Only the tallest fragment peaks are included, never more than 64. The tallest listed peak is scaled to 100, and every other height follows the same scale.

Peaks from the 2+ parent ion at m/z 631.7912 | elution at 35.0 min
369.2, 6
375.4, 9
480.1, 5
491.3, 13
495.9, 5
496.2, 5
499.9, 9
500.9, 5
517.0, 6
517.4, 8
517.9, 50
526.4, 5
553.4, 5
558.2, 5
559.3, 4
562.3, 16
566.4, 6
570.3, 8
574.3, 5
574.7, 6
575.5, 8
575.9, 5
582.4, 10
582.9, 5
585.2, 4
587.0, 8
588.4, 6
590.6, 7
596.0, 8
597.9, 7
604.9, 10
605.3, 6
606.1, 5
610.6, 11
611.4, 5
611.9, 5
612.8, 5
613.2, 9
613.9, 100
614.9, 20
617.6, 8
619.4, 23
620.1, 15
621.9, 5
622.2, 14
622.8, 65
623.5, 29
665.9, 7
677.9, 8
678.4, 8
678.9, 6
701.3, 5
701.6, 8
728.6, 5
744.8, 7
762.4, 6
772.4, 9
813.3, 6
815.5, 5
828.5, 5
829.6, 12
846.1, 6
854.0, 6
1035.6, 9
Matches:
#1 C[Carbamidomethyl]LC[Carbamidomethyl]GAPLPSC[Carbamidomethyl]K | 90%
Mods: carbamidomethylation on C1, carbamidomethylation on C3 and carbamidomethylation on C10
Explained intensity: 16%
Cleavages seen: 2 of 10
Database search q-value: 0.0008
Order taken from the database: C1-C3, G4-A5, P6-K11
Peak assignments:
829.6 → y8
562.3 → b5
491.3 → y4 or b4
772.4 → y7 or b7
622.8 → precursor-H2O++

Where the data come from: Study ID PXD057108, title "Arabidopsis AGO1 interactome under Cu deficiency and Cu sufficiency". The sample was prepared from Arabidopsis thaliana. The sample: strain: Col-0; material: seedlings; time: 12 days growth; extract: Strep-Tactin affinity purification of TST-AGO1 complexes. Digestion protease: trypsin. Instrument and fragmentation method: Orbitrap Fusion, CID. Expect fragment mass errors of up to 0.5 m/z.